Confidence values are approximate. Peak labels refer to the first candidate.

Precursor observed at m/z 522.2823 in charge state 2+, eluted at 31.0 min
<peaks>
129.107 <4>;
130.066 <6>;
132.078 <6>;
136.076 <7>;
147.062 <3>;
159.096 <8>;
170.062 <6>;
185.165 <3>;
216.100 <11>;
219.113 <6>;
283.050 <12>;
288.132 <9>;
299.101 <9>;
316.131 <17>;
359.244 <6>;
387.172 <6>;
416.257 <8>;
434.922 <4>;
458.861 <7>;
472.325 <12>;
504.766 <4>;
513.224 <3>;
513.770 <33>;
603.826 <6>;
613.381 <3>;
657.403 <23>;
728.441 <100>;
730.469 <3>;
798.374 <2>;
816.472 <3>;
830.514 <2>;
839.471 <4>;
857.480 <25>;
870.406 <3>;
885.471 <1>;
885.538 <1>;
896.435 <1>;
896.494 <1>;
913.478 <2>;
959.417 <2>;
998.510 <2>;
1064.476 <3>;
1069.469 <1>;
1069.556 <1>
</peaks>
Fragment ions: [(359.244, "y3 +LAR"), (472.325, "y4 +L"), (657.403, "y6 +GQ"), (728.441, "y7 +A"), (857.480, "y8 +E"), (316.131, "b2 +WE"), (387.172, "b3 +A"), (839.471, "y8-H2O"), (288.132, "a2"), (513.770, "parent-NH3^2")]
Best match: WEAGQLLAR
Est. probability: 0.99
Modifications: none | Mass error: -5.7 ppm | Matched intensity: 61% | Cleavages seen: 5 of 8 | Measured neutral mass: 1042.550 Da

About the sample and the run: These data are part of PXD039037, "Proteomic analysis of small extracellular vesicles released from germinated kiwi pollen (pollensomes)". Origin (species): Actinidia chinensis. Sample conditions: material: extracellular vesicles from pollen; treatment: germinated pollen; medium: germination medium (10% sucrose, boric acid, calcium nitrate). The sample was digested using trypsin. Run on TripleTOF 6600.